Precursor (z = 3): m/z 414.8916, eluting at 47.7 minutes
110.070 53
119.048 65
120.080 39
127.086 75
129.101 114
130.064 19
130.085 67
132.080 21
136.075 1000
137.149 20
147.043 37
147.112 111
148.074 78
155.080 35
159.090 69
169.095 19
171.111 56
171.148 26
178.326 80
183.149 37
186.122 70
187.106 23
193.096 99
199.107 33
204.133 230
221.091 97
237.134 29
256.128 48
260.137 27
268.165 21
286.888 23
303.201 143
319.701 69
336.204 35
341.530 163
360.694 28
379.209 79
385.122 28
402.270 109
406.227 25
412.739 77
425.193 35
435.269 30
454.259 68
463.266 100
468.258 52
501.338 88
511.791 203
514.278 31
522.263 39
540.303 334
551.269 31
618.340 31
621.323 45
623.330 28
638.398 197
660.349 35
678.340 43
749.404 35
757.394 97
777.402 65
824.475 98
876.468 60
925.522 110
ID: YGPTWHVVVGK, probability 0.99
Mods: none
Chemical formula: C60H87N15O14
Precursor mass error: -2.2 ppm
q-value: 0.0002
Measured neutral mass: 1241.653 Da
Stretches of unproven order: none
Marked peaks:
136.075,Imm-Y
540.303,y10^2
204.133,y2
511.791,y9^2
638.398,y6
341.530,y9^3
303.201,y3
129.101,y1-18
147.112,y1
925.522,y8
402.270,y4
463.266,y8^2
193.096,a2
824.475,y7
221.091,b2
501.338,y5
412.739,y7^2
127.086,internal GP-28
186.122,y2-18
319.701,y6^2
159.090,Imm-W
454.259,y8-18^2
130.085,y1-17
171.111,internal PT-28
110.070,Imm-H
256.128,internal GPT
425.193,internal TWH
336.204,internal HVV
155.080,internal GP
199.107,internal PT
435.269,internal HVVV
237.134,internal HV
187.106,y2-17

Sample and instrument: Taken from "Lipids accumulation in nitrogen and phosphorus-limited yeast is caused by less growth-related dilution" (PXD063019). The study's record names Yarrowia lipolytica and Rhodotorula toruloides. Digestion of the proteins employed trypsin. Method used for fragmentation: HCD.